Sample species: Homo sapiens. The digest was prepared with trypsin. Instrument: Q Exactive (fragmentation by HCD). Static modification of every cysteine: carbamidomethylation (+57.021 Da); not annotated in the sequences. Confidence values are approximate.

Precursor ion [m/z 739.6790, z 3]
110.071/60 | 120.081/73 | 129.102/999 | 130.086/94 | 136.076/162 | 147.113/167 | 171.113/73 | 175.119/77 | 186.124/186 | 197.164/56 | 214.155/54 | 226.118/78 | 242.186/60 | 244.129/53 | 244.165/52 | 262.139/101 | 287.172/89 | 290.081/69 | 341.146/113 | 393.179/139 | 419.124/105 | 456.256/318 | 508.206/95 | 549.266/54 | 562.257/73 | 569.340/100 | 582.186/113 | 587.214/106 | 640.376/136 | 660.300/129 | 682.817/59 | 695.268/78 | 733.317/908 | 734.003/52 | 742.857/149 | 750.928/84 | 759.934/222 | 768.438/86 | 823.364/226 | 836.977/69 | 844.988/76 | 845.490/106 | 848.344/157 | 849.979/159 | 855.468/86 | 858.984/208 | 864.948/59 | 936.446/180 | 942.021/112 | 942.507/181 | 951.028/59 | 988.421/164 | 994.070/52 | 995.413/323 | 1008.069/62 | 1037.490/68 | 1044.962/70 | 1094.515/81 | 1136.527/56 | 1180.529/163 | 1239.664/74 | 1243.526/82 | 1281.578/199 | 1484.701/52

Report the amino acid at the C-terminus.
Lysine (K).

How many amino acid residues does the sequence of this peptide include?
Peptide length = 18 residues.

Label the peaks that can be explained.
y1 147.113
y2 262.139
y3 393.179
y4 508.206
y6 733.317
y7 848.344
y8 995.413
y9(2+) 562.257
y10 1180.529
y11 1281.578
y16(2+) 988.421
y17(2+) 1044.962
b2 242.186
b5 660.300
b6 823.364
b7 936.446
b8 1037.490
b9 1094.515
b12 1484.701
b12(2+) 742.857
y1-H2O 129.102
y1-NH3 130.086
y2-H2O 244.129
parent-NH3(3+) 734.003
int(GK) 186.124
int(PQ) 226.118
int(TGK) 287.172
int(CE) 290.081
int(DPQ) 341.146
int(CEE) 419.124
int(CEEY) 582.186
int(PQDMD) 587.214
immonium F 120.081
immonium Y 136.076

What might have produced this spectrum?
- KICEEYITGKFDPQDMDK - 0.99